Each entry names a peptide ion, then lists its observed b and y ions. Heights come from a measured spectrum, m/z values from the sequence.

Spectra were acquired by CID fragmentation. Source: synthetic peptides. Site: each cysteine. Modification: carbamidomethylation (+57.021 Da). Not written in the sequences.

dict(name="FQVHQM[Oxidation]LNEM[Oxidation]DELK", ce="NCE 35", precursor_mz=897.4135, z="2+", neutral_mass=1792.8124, mz_values=[260.197, 276.134, 375.203, 389.239, 447.697, 504.239, 504.266, 512.262, 572.266, 577.757, 640.320, 641.786, 645.784, 651.302, 703.297, 710.316, 759.850, 767.819, 780.344, 787.356, 823.879, 900.440, 1007.471, 1014.483, 1143.525, 1154.507, 1282.565, 1290.561, 1405.588, 1419.624, 1518.693, 1534.630, 1647.714], intensity_values=[668, 975, 962, 1960, 91, 1283, 1283, 3362, 277, 28, 4070, 1239, 345, 1941, 865, 10000, 8135, 1355, 1812, 2271, 648, 616, 3013, 1968, 2301, 4314, 3511, 1039, 2368, 2549, 967, 2072, 956], ann=["y2", "b2", "b3", "y3", "y7²⁺", "y8²⁺", "y4", "b4", "b9²⁺", "y9²⁺", "b5", "y10²⁺", "b10²⁺", "y5", "b11²⁺", "y11²⁺", "y12²⁺", "b12²⁺", "y6", "b6", "y13²⁺", "b7", "y8", "b8", "b9", "y9", "y10", "b10", "b11", "y11", "y12", "b12", "b13"])

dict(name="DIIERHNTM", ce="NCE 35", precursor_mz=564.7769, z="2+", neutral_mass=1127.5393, mz_values=[229.118, 251.106, 314.177, 329.658, 342.202, 365.149, 382.706, 394.179, 439.728, 450.721, 471.245, 490.251, 502.208, 507.263, 627.346, 658.309, 764.405, 787.352, 878.448, 900.436, 979.496, 1013.520], intensity_values=[2131, 640, 226, 194, 682, 535, 1569, 256, 7104, 7573, 703, 10000, 1222, 3250, 1696, 2676, 3147, 3835, 1107, 3389, 238, 39], ann=["b2", "y2", "b5²⁺", "y5²⁺", "b3", "y3", "b6²⁺", "y6²⁺", "b7²⁺", "y7²⁺", "b4", "b8²⁺", "y4", "y8²⁺", "b5", "y5", "b6", "y6", "b7", "y7", "b8", "y8"])

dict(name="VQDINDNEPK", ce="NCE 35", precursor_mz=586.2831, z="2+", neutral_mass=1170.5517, mz_values=[228.134, 244.166, 343.161, 373.208, 415.206, 456.245, 472.720, 487.251, 536.749, 570.288, 602.278, 685.315, 716.321, 799.358, 829.405, 928.401, 944.432, 1025.453, 1072.491], intensity_values=[1829, 1049, 1260, 215, 19, 750, 47, 848, 1392, 323, 479, 494, 2269, 150, 1339, 856, 10000, 70, 47], ann=["b2", "y2", "b3", "y3", "y7²⁺", "b4", "y8²⁺", "y4", "y9²⁺", "b5", "y5", "b6", "y6", "b7", "y7", "b8", "y8", "b9", "y9"])

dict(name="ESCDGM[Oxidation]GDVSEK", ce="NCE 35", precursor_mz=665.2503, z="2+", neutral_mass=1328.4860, mz_values=[217.082, 276.155, 363.187, 377.113, 391.173, 419.684, 462.256, 477.198, 492.139, 549.161, 557.213, 577.283, 600.729, 634.304, 696.196, 753.218, 781.340, 838.361, 868.245, 953.388, 967.313, 1054.345, 1113.419, 1183.388], intensity_values=[102, 1227, 10000, 213, 18, 38, 3406, 54, 553, 232, 6133, 1159, 832, 9565, 352, 81, 1643, 5181, 668, 3726, 1215, 236, 612, 481], ann=["b2", "y2", "y3", "b3", "y7²⁺", "y8²⁺", "y4", "y9²⁺", "b4", "b5", "y10²⁺", "y5", "y11²⁺", "y6", "b6", "b7", "y7", "y8", "b8", "y9", "b9", "b10", "y10", "b11"])

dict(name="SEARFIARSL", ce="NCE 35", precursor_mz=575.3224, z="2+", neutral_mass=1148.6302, mz_values=[217.082, 219.134, 280.182, 288.119, 296.148, 352.690, 353.716, 375.235, 388.208, 431.767, 444.220, 446.272, 466.259, 467.285, 509.775, 531.806, 559.356, 591.289, 704.373, 706.425, 775.410, 862.526, 931.511, 933.563, 1018.543], intensity_values=[199, 123, 22, 35, 4, 12, 3, 162, 35, 57, 358, 352, 926, 10000, 538, 88, 329, 48, 278, 641, 305, 1, 3, 5, 7], ann=["b2", "y2", "y5²⁺", "b3", "b5²⁺", "b6²⁺", "y6²⁺", "y3", "b7²⁺", "y7²⁺", "b4", "y4", "b8²⁺", "y8²⁺", "b9²⁺", "y9²⁺", "y5", "b5", "b6", "y6", "b7", "y7", "b8", "y8", "b9"])

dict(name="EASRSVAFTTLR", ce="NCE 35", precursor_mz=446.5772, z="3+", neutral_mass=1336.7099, mz_values=[144.605, 175.119, 195.129, 201.087, 245.653, 266.130, 288.119, 288.203, 315.664, 319.187, 351.182, 354.706, 389.251, 404.240, 424.717, 475.241, 490.298, 525.764, 525.806, 531.252, 569.322, 582.306, 604.841, 630.321, 637.367, 701.358, 708.404, 807.472, 848.426, 949.474], intensity_values=[21, 933, 87, 346, 1478, 23, 1688, 1688, 817, 7251, 1053, 5522, 5342, 229, 844, 467, 10000, 353, 353, 94, 1382, 175, 210, 522, 9302, 645, 9819, 36, 195, 7], ann=["y2²⁺", "y1", "y3²⁺", "b2", "y4²⁺", "b5²⁺", "b3", "y2", "b6²⁺", "y5²⁺", "b7²⁺", "y6²⁺", "y3", "y7²⁺", "b8²⁺", "b9²⁺", "y4", "b10²⁺", "y9²⁺", "b5", "y10²⁺", "b11²⁺", "y11²⁺", "b6", "y5", "b7", "y6", "y7", "b8", "b9"])

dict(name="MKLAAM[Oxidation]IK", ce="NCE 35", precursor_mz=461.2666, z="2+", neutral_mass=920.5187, mz_values=[147.113, 258.154, 260.143, 260.197, 275.157, 331.672, 373.227, 388.214, 395.746, 407.232, 444.264, 478.269, 515.301, 549.307, 662.336, 662.391, 775.420, 790.486], intensity_values=[193, 5, 2241, 2241, 1, 250, 1390, 5, 1368, 195, 648, 854, 113, 3484, 10000, 10000, 269, 627], ann=["y1", "b5²⁺", "b2", "y2", "y5²⁺", "b6²⁺", "b3", "b7²⁺", "y7²⁺", "y3", "b4", "y4", "b5", "y5", "b6", "y6", "b7", "y7"])

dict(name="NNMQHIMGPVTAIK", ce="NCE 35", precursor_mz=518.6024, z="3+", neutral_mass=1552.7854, mz_values=[147.113, 166.121, 216.644, 229.093, 260.197, 266.179, 313.129, 314.705, 331.234, 343.216, 360.134, 369.671, 408.736, 432.282, 435.191, 465.278, 488.192, 512.229, 531.350, 533.807, 597.837, 612.287, 625.251, 628.403, 663.357, 685.424, 704.347, 720.379, 738.335, 816.465, 869.376, 926.397, 929.549, 1066.608, 1122.518, 1194.666], intensity_values=[124, 241, 132, 1451, 419, 235, 837, 1755, 486, 1721, 1368, 1049, 618, 2629, 1161, 1281, 1556, 1711, 617, 1918, 3506, 417, 4561, 1874, 10000, 4753, 844, 2590, 671, 1667, 315, 144, 152, 32, 13, 15], ann=["y1", "y3²⁺", "y4²⁺", "b2", "y2", "y5²⁺", "b5²⁺", "y6²⁺", "y3", "y7²⁺", "b3", "b6²⁺", "y8²⁺", "y4", "b7²⁺", "y9²⁺", "b4", "b9²⁺", "y5", "y10²⁺", "y11²⁺", "b11²⁺", "b5", "y6", "y12²⁺", "y7", "b13²⁺", "y13²⁺", "b6", "y8", "b7", "b8", "y9", "y10", "b10", "y11"])

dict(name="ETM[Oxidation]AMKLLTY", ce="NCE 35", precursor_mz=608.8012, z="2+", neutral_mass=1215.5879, mz_values=[182.081, 231.098, 283.129, 319.200, 378.133, 396.213, 411.198, 420.238, 449.170, 467.740, 493.756, 509.297, 518.264, 544.280, 580.211, 637.392, 708.305, 768.432, 821.390, 839.470, 934.474, 986.505, 1035.521, 1087.553], intensity_values=[2025, 374, 7485, 166, 466, 706, 606, 555, 821, 1047, 2412, 8364, 10000, 635, 4785, 3799, 402, 673, 1274, 723, 4106, 714, 2844, 131], ann=["y1", "b2", "y2", "y5²⁺", "b3", "y3", "b7²⁺", "y7²⁺", "b4", "b8²⁺", "y8²⁺", "y4", "b9²⁺", "y9²⁺", "b5", "y5", "b6", "y6", "b7", "y7", "b8", "y8", "b9", "y9"])